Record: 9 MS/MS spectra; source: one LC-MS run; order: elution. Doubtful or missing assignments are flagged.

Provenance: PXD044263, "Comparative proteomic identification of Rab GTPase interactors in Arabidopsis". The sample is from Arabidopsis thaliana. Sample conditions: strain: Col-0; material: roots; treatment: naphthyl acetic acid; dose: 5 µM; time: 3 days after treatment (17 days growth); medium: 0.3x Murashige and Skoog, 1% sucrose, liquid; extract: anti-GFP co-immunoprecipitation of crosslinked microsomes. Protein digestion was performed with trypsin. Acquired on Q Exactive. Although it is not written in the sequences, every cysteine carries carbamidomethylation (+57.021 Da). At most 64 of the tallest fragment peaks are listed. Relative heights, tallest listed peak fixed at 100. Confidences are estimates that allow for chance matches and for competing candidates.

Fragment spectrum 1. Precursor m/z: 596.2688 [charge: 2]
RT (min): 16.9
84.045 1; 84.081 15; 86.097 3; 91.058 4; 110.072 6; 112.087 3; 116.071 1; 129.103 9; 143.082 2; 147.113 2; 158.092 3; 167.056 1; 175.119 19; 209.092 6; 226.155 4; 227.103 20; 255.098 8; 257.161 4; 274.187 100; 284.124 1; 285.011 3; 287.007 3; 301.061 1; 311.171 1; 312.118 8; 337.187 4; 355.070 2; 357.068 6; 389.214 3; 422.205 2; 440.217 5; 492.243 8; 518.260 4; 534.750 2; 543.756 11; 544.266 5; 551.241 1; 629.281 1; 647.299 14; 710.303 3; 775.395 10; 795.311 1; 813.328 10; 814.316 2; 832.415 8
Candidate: unassigned

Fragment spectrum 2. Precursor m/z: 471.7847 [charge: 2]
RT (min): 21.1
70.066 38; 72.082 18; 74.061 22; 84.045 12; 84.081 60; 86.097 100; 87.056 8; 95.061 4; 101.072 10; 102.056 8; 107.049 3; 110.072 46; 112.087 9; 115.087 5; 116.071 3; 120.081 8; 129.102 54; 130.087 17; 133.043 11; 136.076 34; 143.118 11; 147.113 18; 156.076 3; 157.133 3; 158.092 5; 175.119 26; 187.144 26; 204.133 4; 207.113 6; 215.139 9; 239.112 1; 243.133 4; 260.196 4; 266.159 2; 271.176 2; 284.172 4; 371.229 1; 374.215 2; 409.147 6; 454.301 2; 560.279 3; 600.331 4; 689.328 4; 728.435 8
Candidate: TLKEGGPLK (tentative, 45%)
Peak labels: {"86.097": "imm L/I", "84.081": "imm K-NH3", "129.102": "y_1-H2O", "70.066": "imm P", "187.144": "a_2", "74.061": "a_1", "147.113": "y_1", "130.087": "y_1-NH3", "84.045": "imm E-H2O", "215.139": "b_2", "102.056": "imm E", "728.435": "y_7", "260.196": "y_2", "600.331": "y_6", "371.229": "internal LKE"}

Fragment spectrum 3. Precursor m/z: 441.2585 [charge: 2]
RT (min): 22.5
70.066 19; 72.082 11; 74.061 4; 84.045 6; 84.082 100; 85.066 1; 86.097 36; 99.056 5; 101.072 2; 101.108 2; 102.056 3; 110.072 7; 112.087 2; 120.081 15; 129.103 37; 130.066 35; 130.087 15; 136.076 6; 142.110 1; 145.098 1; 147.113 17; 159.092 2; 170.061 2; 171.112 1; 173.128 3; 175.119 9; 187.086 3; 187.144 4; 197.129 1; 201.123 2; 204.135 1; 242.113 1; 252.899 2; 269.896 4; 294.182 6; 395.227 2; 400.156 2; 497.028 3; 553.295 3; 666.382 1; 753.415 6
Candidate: no confident match

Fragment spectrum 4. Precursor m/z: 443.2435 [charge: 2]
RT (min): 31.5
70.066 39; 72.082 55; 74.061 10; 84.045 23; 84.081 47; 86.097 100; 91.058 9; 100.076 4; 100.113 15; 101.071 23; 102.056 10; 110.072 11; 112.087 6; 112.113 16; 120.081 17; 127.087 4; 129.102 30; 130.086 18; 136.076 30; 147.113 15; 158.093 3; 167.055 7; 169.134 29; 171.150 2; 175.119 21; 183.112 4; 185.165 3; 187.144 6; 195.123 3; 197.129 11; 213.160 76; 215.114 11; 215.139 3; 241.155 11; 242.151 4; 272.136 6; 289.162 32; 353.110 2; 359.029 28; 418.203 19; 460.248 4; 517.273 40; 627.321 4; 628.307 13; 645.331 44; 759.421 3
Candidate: no confident match

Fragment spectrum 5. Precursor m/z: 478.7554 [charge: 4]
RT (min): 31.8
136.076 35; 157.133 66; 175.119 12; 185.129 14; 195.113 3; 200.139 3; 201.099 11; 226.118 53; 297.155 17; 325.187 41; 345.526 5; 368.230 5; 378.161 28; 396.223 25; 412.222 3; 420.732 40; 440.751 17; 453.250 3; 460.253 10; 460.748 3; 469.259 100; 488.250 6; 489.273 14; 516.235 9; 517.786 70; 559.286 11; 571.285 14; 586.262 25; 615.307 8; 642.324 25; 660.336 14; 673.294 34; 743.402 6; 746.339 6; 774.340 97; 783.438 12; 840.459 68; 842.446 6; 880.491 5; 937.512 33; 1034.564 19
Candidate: unknown

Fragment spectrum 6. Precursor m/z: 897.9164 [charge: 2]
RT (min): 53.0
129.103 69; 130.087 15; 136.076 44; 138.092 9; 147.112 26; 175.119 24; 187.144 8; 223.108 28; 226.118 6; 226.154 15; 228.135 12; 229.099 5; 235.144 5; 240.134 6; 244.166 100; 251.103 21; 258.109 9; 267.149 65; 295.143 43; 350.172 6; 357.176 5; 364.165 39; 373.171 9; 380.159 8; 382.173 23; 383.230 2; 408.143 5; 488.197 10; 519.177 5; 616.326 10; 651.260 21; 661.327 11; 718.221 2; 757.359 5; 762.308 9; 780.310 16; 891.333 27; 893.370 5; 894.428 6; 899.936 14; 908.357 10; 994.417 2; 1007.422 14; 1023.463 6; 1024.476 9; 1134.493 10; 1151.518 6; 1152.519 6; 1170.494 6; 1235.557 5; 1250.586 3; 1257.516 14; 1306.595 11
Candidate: FFSYVQEYDEKDPK (firm, 99%)
PTMs: none; Matched intensity: 69%; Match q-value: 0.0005
Peak labels: {"244.166": "y_2", "129.103": "y_1-H2O", "267.149": "a_2", "136.076": "imm Y", "295.143": "b_2", "364.165": "b_3-H2O", "223.108": "internal SY-CO", "147.112": "y_1", "382.173": "b_3", "251.103": "internal SY", "226.154": "y_2-H2O", "130.087": "y_1-NH3", "228.135": "internal VQ", "616.326": "y_5", "488.197": "internal DEKD", "1134.493": "y_9-NH3", "373.171": "internal DEK", "258.109": "internal QE", "894.428": "y_7", "1152.519": "y_9 iso1", "1151.518": "y_9", "350.172": "internal SYV", "1023.463": "y_8", "357.176": "internal VQE", "1250.586": "y_10"}

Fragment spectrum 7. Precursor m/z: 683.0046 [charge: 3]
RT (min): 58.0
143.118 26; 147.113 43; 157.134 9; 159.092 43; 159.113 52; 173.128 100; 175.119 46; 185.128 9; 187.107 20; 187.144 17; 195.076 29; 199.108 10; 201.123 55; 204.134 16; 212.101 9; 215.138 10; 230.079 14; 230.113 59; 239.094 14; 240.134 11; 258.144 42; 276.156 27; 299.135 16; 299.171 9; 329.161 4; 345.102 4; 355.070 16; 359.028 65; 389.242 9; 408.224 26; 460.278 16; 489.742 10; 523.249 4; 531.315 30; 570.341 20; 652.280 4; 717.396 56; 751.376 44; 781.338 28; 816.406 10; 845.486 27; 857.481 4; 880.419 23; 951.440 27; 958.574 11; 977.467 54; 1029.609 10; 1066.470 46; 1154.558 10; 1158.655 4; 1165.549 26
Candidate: TQSVNDDEEALKWAAIEK (firm, 99%)
PTMs: none; Matched intensity: 33%; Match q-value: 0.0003
Peak labels: {"230.113": "b_2", "717.396": "y_6", "147.113": "y_1", "159.092": "imm W", "258.144": "y_2-H2O", "531.315": "y_5", "276.156": "y_2", "845.486": "y_7", "460.278": "y_4", "299.135": "b_3-H2O", "958.574": "y_8", "1029.609": "y_9", "816.406": "y_14²⁺", "389.242": "y_3", "212.101": "b_2-H2O", "1158.655": "y_10", "329.161": "internal WAA", "345.102": "internal NDD"}

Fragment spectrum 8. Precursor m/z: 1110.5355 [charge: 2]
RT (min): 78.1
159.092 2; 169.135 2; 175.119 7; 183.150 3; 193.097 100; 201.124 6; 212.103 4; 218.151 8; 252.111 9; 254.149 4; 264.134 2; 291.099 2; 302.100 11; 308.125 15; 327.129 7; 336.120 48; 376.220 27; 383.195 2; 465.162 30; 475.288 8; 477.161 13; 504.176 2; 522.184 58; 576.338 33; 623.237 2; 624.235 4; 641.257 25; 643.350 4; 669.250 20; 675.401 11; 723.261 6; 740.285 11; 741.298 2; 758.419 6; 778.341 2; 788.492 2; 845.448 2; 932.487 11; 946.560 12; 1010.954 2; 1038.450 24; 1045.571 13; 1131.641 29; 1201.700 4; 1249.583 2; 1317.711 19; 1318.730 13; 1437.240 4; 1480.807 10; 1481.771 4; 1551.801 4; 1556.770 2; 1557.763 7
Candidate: not identified

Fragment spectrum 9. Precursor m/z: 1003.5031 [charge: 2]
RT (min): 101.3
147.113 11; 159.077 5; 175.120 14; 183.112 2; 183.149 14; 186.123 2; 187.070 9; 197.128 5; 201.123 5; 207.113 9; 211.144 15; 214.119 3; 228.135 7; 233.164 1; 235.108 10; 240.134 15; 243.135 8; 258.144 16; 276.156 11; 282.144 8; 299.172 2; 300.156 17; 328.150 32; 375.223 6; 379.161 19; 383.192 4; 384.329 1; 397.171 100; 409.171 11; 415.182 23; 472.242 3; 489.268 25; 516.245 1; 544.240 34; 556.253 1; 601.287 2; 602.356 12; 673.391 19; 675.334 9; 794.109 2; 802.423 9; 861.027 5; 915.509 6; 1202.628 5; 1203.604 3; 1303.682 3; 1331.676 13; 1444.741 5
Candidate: no confident match